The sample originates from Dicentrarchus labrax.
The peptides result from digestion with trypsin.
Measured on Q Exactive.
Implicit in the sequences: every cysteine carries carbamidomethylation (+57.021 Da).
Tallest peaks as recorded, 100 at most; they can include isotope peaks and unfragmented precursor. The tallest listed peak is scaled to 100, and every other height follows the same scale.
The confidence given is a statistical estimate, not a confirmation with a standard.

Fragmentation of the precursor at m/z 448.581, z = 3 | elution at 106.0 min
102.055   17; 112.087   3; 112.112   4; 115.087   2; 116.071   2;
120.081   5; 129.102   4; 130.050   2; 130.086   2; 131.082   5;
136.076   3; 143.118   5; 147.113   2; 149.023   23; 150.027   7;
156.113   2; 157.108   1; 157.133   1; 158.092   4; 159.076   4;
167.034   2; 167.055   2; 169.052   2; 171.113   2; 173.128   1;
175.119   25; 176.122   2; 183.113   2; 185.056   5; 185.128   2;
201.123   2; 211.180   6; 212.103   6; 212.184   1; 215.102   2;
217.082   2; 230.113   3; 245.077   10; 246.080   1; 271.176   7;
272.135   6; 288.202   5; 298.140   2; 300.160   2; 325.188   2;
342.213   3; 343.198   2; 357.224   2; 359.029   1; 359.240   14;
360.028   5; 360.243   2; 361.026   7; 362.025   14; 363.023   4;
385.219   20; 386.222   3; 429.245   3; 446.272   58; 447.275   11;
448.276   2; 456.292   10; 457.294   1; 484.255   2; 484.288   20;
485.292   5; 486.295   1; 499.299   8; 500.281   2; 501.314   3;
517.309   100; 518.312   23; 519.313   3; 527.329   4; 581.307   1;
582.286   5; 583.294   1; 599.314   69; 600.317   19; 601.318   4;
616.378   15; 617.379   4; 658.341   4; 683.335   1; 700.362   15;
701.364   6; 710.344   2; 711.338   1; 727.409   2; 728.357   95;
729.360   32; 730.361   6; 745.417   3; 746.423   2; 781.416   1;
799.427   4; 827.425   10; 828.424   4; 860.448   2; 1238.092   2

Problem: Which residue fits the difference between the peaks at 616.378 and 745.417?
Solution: The residue mass of glutamate (E) is 129.043, which matches the gap of 129.039.

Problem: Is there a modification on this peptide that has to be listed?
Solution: No, none.

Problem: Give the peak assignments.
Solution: 517.309 is y5; 728.357 is b6; 599.314 is b5; 446.272 is y4; 729.360 is b6 M+1; 175.119 is y1; 518.312 is y5 M+1; 484.288 is b4; 385.219 is b3; 600.317 is b5 M+1; 102.055 is imm E; 616.378 is y6; 700.362 is a6; 359.240 is y3; 447.275 is y4 M+1; 245.077 is DE internal; 827.425 is b7; 456.292 is a4; 499.299 is y5-H2O; 271.176 is y2-NH3; 212.103 is ASA-H2O internal; 272.135 is b2; 701.364 is a6 M+1; 730.361 is b6 M+2; 485.292 is b4 M+1; 582.286 is b5-NH3; 288.202 is y2; 131.082 is AS-CO internal; 143.118 is VA-CO internal; 799.427 is a7; 159.076 is AS internal; 158.092 is y1-NH3; 617.379 is y6 M+1; 828.424 is b7 M+1; 601.318 is b5 M+2; 230.113 is ASA internal; 519.313 is y5 M+2; 745.417 is y7; 386.222 is b3 M+1; 112.087 is imm R-NH3; 429.245 is y4-NH3; 342.213 is y3-NH3; 176.122 is y1 M+1; 357.224 is a3; 185.128 is AL internal; 448.276 is y4 M+2; 500.281 is y5-NH3; 217.082 is DE-CO internal; 360.243 is y3 M+1; 171.113 is VA internal; 300.160 is b5(2+); 215.102 is VD internal; 343.198 is ASAL internal; 746.423 is y7 M+1; 860.448 is y8; 710.344 is b6-H2O; 727.409 is y7-H2O; 157.133 is AL-CO internal; 457.294 is a4 M+1; 157.108 is y1-H2O; 583.294 is b5-NH3 M+1; 581.307 is b5-H2O; 246.080 is DE internal M+1; 486.295 is b4 M+2

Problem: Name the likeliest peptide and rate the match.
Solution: RDLVDEVASALR, probability 0.99